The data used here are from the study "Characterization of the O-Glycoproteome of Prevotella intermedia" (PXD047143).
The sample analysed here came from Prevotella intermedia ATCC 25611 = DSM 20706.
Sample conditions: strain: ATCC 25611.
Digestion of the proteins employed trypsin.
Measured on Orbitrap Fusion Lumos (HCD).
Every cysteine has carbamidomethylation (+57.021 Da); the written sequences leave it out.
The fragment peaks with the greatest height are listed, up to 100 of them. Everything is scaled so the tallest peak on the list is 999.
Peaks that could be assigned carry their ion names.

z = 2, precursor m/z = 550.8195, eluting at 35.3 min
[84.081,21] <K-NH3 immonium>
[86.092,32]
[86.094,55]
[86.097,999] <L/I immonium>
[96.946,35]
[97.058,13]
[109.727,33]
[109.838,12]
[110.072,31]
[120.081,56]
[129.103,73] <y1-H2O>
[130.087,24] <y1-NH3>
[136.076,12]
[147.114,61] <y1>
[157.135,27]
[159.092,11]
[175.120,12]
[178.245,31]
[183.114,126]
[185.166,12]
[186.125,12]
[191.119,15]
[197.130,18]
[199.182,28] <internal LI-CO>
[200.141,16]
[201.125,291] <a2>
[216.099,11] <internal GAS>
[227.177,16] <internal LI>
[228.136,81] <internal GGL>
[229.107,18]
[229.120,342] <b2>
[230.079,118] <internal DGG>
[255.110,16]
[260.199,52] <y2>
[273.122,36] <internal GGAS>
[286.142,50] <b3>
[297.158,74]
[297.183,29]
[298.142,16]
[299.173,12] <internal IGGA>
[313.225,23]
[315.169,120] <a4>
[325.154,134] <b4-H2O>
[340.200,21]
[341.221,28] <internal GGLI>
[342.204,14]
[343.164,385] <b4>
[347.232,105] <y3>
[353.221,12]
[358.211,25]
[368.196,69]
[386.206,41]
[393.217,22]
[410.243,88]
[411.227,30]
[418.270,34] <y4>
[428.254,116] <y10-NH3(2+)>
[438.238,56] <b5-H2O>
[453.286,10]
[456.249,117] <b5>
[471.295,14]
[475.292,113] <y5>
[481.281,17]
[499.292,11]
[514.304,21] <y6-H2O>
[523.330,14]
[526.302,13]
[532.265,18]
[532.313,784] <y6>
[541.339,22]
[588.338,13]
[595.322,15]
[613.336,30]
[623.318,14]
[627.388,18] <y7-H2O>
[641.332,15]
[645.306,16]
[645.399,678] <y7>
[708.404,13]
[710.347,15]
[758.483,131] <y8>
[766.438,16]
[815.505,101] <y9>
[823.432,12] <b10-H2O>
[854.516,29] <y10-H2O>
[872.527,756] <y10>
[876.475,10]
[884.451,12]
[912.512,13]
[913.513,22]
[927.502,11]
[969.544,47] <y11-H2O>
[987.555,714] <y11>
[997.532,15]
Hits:
1) IDGGLIGGASLK: high
PTMs: none
Precursor error: +0.7 ppm
Cleavages seen: 11 of 11
Source protein: Triosephosphate isomerase (tpiA, A0A2M8TS90)
Location: 682-693
Peptide ends: one end was not made by the enzyme